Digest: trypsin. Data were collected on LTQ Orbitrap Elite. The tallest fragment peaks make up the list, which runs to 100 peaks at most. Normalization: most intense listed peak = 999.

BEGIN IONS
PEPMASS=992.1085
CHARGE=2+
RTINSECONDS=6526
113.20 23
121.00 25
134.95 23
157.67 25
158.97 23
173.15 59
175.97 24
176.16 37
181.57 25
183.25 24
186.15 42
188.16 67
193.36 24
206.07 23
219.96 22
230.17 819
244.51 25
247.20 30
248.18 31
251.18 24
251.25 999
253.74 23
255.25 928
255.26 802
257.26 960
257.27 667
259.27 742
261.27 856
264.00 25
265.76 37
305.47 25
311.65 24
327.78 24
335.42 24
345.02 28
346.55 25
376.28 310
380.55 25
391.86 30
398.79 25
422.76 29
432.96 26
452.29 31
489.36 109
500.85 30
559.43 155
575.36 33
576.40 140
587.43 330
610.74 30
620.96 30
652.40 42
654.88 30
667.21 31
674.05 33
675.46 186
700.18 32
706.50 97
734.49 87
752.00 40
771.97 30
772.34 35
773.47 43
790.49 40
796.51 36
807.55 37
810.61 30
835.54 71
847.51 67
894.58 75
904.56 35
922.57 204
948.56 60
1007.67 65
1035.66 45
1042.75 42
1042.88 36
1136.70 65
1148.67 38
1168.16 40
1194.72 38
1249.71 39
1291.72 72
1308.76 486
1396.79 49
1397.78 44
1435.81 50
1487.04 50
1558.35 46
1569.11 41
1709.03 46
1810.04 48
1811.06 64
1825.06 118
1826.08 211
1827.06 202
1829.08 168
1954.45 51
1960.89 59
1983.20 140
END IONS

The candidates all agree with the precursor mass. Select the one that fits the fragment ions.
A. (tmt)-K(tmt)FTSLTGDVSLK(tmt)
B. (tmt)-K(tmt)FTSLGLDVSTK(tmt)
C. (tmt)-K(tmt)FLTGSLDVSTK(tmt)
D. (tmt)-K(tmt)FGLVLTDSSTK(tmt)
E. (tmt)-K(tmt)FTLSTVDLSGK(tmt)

It is A, (tmt)-K(tmt)FTSLTGDVSLK(tmt).

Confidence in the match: very high
Peak annotations: 230.17 whole tag; 376.28 y1; 489.36 y2; 559.43 a1; 576.40 y3; 587.43 b1; 654.88 b8^2+; 675.46 y4; 706.50 a2; 734.49 b2; 773.47 y5-NH3; 790.49 y5; 807.55 a3; 835.54 b3; 847.51 y6; 894.58 a4; 904.56 b4-H2O; 922.57 b4; 948.56 y7; 1007.67 a5; 1035.66 b5; 1136.70 b6; 1148.67 y9; 1249.71 y10; 1291.72 b8-NH3; 1308.76 b8; 1396.79 y11; 1983.20 precursor